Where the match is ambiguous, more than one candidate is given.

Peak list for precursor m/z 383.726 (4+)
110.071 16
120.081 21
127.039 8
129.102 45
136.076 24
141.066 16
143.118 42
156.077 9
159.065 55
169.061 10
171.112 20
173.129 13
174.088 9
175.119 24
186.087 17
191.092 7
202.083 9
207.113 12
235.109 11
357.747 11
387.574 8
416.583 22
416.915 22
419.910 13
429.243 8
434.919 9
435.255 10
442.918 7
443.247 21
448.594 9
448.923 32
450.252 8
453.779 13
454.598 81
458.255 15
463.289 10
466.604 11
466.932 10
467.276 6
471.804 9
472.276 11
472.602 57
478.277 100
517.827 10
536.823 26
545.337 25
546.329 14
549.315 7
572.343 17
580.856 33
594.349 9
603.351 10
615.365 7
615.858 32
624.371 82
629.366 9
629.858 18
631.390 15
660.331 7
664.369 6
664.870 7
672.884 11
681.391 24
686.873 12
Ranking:
  VANSAFVERVRKR - 0.99
Theoretical neutral mass: 1530.8743 Da
Intensity explained: 53%
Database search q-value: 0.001
Organism: Homo sapiens
Neutral mass: 1530.875 Da
Order not shown by the fragments: V7-E8, R9-K12
Peak identities:
ion	m/z
imm(F)	120.081
a2	143.118
b2	171.112
int NS-CO	174.088
y1	175.119
int AN	186.087
int NS	202.083
y5^2+	357.747
y9^3+	387.574
y10^3+	416.583
y10^3+ iso1	416.915
y11^3+	454.598
y7-NH3^2+	463.289
y7^2+	471.804
y12^3+	478.277
y8-NH3^2+	536.823
y8^2+	545.337
y9-NH3^2+	572.343
y9^2+	580.856
y10-H2O^2+	615.365
y10-NH3^2+	615.858
y10^2+	624.371
y11-NH3^2+	672.884
y11^2+	681.391

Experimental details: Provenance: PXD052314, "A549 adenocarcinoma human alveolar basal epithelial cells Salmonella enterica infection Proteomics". The study's record names Escherichia coli and Homo sapiens. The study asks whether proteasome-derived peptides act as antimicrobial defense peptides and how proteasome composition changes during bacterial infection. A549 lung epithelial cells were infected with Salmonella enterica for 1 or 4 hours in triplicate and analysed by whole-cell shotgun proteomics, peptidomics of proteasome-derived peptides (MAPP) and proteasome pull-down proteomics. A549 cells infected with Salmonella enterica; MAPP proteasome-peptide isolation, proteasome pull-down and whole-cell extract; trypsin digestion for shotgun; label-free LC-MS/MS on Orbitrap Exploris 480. Sample details: strain: A549; material: cells. Protease digestion: not performed. Spectra were recorded on Orbitrap Exploris 480 using HCD fragmentation.